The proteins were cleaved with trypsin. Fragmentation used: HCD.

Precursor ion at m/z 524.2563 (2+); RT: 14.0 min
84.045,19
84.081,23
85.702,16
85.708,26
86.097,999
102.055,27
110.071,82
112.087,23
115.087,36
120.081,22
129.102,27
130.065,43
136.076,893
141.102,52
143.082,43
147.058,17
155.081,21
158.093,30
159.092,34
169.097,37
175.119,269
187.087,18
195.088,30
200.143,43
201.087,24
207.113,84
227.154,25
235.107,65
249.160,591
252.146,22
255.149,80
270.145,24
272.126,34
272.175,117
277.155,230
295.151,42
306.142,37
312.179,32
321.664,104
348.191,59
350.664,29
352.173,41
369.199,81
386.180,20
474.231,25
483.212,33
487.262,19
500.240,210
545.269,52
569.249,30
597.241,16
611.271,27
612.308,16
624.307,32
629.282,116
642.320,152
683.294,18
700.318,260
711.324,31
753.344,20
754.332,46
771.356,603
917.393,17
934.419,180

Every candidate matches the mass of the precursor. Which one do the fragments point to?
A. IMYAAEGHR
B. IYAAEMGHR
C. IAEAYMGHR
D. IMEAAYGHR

(B)

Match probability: 99%
Identified fragments:
86.097 Imm-L/I
136.076 Imm-Y
771.356 y7
249.160 a2
175.119 y1
700.318 y6
277.155 b2
500.240 y4
934.419 y8
629.282 y5
207.113 internal YA-28
110.071 Imm-H
369.199 y3
235.107 internal YA
348.191 b3
754.332 y7-17
143.082 internal AA
295.151 y2-17
352.173 y3-17
306.142 y5-18^2
115.087 internal AA-28
272.126 internal AAE
483.212 y4-17
312.179 y2
158.093 y1-17
195.088 internal GH
350.664 y6^2
102.055 Imm-E
611.271 y5-18
201.087 internal AE
112.087 Imm-R-17
753.344 y7-18
386.180 y7^2
84.045 Imm-E-18
683.294 y6-17
917.393 y8-17